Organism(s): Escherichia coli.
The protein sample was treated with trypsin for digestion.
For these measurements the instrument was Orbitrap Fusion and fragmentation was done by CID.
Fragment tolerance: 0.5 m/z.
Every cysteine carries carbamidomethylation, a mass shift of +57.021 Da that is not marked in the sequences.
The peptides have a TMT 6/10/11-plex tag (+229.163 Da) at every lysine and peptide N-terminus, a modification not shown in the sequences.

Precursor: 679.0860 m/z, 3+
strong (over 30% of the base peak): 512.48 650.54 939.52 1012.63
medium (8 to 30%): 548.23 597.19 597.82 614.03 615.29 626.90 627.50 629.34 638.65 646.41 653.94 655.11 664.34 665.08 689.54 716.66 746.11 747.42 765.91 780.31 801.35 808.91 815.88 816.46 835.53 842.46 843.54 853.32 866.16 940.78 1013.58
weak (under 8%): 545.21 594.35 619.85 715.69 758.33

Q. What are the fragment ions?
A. y5 (545.21) | y8 (842.46) | y10 (1012.63) | y14++ (853.32) | b5++ (512.48) | b8++ (653.94) | b9++ (689.54) | b10++ (746.11) | y10 M+1 (1013.58)

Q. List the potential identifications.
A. TGKYDAVIALGTVIR (confidence 0.99)

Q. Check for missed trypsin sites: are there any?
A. No cut occurred after K3, so the count is 1.

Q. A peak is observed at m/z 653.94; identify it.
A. The peak at m/z 653.94 belongs to b8++, i.e. the first 8 residues (TGKYDAVI), charge 2+.

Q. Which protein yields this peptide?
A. 6,7-dimethyl-8-ribityllumazine synthase (ribH, P61717), residues 70 to 84.